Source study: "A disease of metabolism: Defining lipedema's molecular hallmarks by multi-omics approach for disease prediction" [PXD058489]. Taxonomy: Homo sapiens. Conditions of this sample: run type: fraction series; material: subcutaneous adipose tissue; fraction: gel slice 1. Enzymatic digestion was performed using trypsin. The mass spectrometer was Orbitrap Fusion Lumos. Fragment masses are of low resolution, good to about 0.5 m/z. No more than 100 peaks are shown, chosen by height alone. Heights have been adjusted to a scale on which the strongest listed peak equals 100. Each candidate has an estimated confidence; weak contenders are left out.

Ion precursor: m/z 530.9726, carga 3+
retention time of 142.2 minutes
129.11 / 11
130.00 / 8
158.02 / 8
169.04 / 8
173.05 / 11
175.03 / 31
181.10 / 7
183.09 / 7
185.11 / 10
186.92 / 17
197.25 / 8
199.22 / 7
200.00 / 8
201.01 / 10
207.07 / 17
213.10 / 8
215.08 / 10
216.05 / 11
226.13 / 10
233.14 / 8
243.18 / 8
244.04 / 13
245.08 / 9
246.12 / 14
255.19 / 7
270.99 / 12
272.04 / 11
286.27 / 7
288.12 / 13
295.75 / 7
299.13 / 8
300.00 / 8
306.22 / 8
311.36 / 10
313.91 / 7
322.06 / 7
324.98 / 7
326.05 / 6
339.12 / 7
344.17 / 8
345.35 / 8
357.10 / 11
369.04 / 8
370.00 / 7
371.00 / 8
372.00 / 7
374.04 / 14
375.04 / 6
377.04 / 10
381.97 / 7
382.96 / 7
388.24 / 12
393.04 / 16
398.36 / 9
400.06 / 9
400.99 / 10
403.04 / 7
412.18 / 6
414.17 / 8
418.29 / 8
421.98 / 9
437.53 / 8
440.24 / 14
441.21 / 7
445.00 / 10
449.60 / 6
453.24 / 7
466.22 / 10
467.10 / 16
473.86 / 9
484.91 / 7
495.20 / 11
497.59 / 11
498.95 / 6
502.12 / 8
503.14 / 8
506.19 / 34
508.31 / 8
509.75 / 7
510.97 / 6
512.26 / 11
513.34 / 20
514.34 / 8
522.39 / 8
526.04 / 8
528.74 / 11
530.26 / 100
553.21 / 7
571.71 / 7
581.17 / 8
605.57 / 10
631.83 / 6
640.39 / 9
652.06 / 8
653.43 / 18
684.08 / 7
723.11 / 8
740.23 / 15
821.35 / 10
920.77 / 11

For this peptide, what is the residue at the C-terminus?
Arginine (R)

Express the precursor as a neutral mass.
By the relation M = (m/z − 1.00728) × 3, M is 1589.896 Da.

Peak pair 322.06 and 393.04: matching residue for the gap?
The difference is 70.98, which corresponds to alanine (A), residue mass 71.04.

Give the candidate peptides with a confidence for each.
APTGLLVAGASFLAFR 99%

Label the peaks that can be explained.
m/z 169.04: b2
m/z 175.03: y1
m/z 322.06: y2
m/z 393.04: y3
m/z 440.24: b5
m/z 506.19: y4
m/z 553.21: b6
m/z 653.43: y5
m/z 740.23: y6

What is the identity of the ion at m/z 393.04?
m/z 393.04 is identified as y3, representing the last 3 residues (AFR), charge 1+.

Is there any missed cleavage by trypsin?
Zero.

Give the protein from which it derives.
TLC domain-containing protein 2 (TLCD2, A6NGC4), residues 2 to 17.